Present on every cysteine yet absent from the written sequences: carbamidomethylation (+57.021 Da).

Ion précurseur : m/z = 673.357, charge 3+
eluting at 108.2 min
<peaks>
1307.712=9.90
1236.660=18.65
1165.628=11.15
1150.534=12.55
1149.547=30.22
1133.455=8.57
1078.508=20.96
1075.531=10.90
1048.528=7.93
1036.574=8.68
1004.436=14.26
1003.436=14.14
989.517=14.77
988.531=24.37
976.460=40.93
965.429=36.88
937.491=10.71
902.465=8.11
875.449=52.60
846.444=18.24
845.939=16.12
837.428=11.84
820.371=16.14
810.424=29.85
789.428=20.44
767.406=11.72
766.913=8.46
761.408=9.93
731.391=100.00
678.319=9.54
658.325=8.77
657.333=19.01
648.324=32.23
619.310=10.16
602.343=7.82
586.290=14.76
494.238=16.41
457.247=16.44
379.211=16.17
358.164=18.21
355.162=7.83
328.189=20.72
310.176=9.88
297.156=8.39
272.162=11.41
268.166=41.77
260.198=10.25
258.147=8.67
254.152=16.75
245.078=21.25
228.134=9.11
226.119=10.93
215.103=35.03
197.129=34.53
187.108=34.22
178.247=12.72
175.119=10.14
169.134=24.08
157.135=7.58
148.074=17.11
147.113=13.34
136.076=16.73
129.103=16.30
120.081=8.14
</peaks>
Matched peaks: {"120.08": "imm. F", "175.12": "y1", "187.11": "a2", "215.10": "b2", "254.15": "int. LAS-H2O", "272.16": "int. LAS", "297.16": "int. APQ", "310.18": "b3-H2O", "328.19": "b3", "379.21": "y3", "494.24": "y4", "731.39": "y13^2+", "766.91": "y14^2+", "810.42": "y15^2+", "837.43": "y16-NH3^2+", "845.94": "y16^2+", "846.44": "y16^2+ iso1", "1036.57": "y9", "1165.63": "y10", "1236.66": "y11"}
Leading candidate: DVLASAPQAEVTTLKN[Deamidated]GFR
Match confidence: very high
Elemental formula: C88H144N24O30
Calculated monoisotopic mass: 2017.0480 Da
Share of listed intensity explained: 35%
Bonds covered: 11 of 18
From protein: Cytochrome b-c1 complex subunit 1, mitochondrial (ucr-1, P98080)
Location: 30-48
Protein's organism: Caenorhabditis elegans
Neutral mass: 2017.049 Da

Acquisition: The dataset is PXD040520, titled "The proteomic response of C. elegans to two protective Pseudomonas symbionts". Biological source: Caenorhabditis elegans. Sample details: material: whole body; genotype: wild type; treatment: Escherichia coli OP50 (control); time: 12 h post L4 (young adult); medium: peptone-free medium plates. Digested with trypsin. Instrument and fragmentation method: Orbitrap Fusion Lumos, HCD.